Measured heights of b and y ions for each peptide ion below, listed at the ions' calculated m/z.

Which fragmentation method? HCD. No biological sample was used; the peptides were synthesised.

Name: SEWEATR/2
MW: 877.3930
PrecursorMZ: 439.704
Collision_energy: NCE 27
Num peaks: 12
175.119 4 y1
217.082 29 b2
276.167 5 y2
331.666 16 y5(2+)
347.204 25 y3
396.188 1 y6(2+)
403.161 3 b3
476.246 40 y4
532.204 1 b4
662.326 100 y5
704.289 1 b6
791.368 2 y6

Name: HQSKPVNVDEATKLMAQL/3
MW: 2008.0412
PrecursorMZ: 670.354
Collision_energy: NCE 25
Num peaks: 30
132.102 36 y1
260.160 33 y2
266.125 53 b2
331.198 19 y3
339.190 9 b6(2+)
396.212 14 b7(2+)
445.746 74 b8(2+)
462.238 9 y4
481.252 15 b4
503.259 98 b9(2+)
567.781 49 b10(2+)
575.322 7 y5
603.299 59 b11(2+)
653.823 29 b12(2+)
677.373 23 b6
703.417 21 y6
717.870 31 b13(2+)
764.906 20 y14(2+)
774.412 59 b14(2+)
791.416 12 b7
804.465 36 y7
839.933 71 b15(2+)
872.469 35 y16(2+)
875.451 100 b16(2+)
936.498 29 y17(2+)
939.481 46 b17(2+)
1004.544 35 y9
1005.511 23 b9
1119.571 62 y10
1218.640 12 y11

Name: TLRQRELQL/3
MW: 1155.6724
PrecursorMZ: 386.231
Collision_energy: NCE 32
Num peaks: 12
132.102 78 y1
215.139 7 b2
328.204 26 b5(2+)
371.240 3 b3
392.725 100 b6(2+)
393.727 12 y6(2+)
449.267 50 b7(2+)
471.778 3 y7(2+)
499.299 56 b4
513.296 30 b8(2+)
528.320 6 y8(2+)
658.388 5 y5

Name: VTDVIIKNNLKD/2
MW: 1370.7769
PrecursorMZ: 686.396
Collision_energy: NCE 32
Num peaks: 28
134.045 1 y1
201.123 31 b2
262.140 39 y2
316.150 100 b3
366.206 1 y6(2+)
375.224 5 y3
415.219 49 b4
422.748 2 y7(2+)
479.290 8 y8(2+)
489.267 5 y4
499.287 2 b9(2+)
528.303 22 b5
528.824 17 y9(2+)
586.338 17 y10(2+)
603.310 18 y5
619.877 2 b11(2+)
636.862 27 y11(2+)
641.387 6 b6
731.405 41 y6
769.482 1 b7
844.489 58 y7
883.525 3 b8
957.573 48 y8
997.568 7 b9
1056.641 10 y9
1110.652 9 b10
1171.668 23 y10
1272.716 4 y11

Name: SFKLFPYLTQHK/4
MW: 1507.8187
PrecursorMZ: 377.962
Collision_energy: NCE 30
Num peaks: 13
147.113 40 y1
235.108 15 b2
284.172 89 y2
296.164 17 y7(3+)
313.685 13 y5(2+)
363.203 13 b3
395.216 60 y6(2+)
443.743 70 y7(2+)
476.287 81 b4
513.278 96 y4
623.355 16 b5
626.362 100 y5
789.425 62 y6

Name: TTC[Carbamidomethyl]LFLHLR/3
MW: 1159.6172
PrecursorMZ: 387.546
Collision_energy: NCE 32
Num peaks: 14
175.119 50 y1
203.103 10 b2
213.135 20 y3(2+)
269.677 8 y4(2+)
288.203 35 y2
343.211 13 y5(2+)
363.133 2 b3
399.753 5 y6(2+)
425.262 68 y3
479.768 6 y7(2+)
538.346 64 y4
685.414 100 y5
798.498 38 y6
958.529 4 y7

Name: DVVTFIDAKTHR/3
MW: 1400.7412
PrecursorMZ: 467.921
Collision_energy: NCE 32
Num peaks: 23
175.119 23 y1
215.103 54 b2
271.164 1 y4(2+)
306.682 14 y5(2+)
312.178 8 y2
314.171 5 b3
364.196 16 y6(2+)
413.226 25 y3
415.219 2 b4
420.738 38 y7(2+)
494.272 57 y8(2+)
495.269 6 b9(2+)
541.320 20 y4
544.796 89 y9(2+)
545.793 11 b10(2+)
594.330 61 y10(2+)
612.358 49 y5
727.385 100 y6
840.469 58 y7
987.537 28 y8
989.530 3 b9
1088.585 6 y9
1090.578 1 b10

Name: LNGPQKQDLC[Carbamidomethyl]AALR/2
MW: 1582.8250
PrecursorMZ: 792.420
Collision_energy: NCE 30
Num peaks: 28
175.119 17 y1
228.134 6 b2
285.156 5 b3
288.203 6 y2
359.240 6 y3
382.208 5 b4
430.277 6 y4
510.267 4 b5
537.790 7 y9(2+)
590.308 15 y5
601.819 3 y10(2+)
638.362 4 b6
650.346 39 y11(2+)
678.856 100 y12(2+)
703.392 31 y6
735.878 39 y13(2+)
766.421 8 b7
818.419 35 y7
881.448 8 b8
946.477 67 y8
994.532 3 b9
1074.572 32 y9
1202.631 8 y10
1225.599 1 b11
1296.636 2 b12
1299.684 5 y11
1356.705 8 y12
1409.721 2 b13

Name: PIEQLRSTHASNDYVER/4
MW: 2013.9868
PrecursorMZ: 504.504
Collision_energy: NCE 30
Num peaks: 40
175.119 23 y1
202.119 3 y3(2+)
211.144 20 b2
283.650 5 y4(2+)
304.162 29 y2
340.187 9 b3
341.164 1 y5(2+)
354.861 41 b9(3+)
378.540 29 b10(3+)
403.230 72 y3
407.551 49 b11(3+)
441.701 4 y7(2+)
445.565 20 b12(3+)
463.259 7 b8(2+)
477.220 5 y8(2+)
478.896 5 y12(3+)
483.908 98 b13(3+)
516.590 2 y13(3+)
531.788 53 b9(2+)
538.262 3 b14(3+)
545.749 3 y9(2+)
559.276 8 y14(3+)
566.293 52 y4
567.307 32 b10(2+)
602.291 100 y15(3+)
610.823 8 b11(2+)
639.789 2 y11(2+)
639.985 91 y16(3+)
667.844 5 b12(2+)
681.320 33 y5
717.840 2 y12(2+)
725.358 34 b13(2+)
795.363 33 y6
806.889 5 b14(2+)
838.411 4 y14(2+)
856.424 1 b15(2+)
882.395 30 y7
902.932 3 y15(2+)
925.510 6 b8
953.432 8 y8

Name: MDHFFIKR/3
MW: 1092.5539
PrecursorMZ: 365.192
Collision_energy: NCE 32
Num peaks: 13
175.119 100 y1
208.653 2 y3(2+)
282.187 5 y4(2+)
303.214 52 y2
355.721 9 y5(2+)
384.134 14 b3
416.298 36 y3
424.250 20 y6(2+)
481.764 6 y7(2+)
531.202 3 b4
563.366 69 y4
678.270 2 b5
710.435 91 y5

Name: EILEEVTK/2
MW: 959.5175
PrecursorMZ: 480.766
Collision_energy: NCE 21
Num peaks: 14
147.113 11 y1
243.134 37 b2
248.160 20 y2
303.161 1 y5(2+)
347.229 16 y3
356.218 2 b3
359.703 96 y6(2+)
416.245 2 y7(2+)
476.271 66 y4
485.261 1 b4
605.314 92 y5
718.398 100 y6
814.419 1 b7
831.482 1 y7

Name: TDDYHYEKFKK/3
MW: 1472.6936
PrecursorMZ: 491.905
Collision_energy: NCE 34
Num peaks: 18
147.113 52 y1
217.082 37 b2
275.208 32 y2
332.109 13 b3
398.151 12 b6(2+)
421.742 6 y6(2+)
422.276 25 y3
490.272 75 y7(2+)
550.371 23 y4
571.803 59 y8(2+)
629.317 73 y9(2+)
632.231 7 b5
664.301 9 b10(2+)
679.414 30 y5
686.830 100 y10(2+)
795.294 3 b6
842.477 92 y6
979.536 24 y7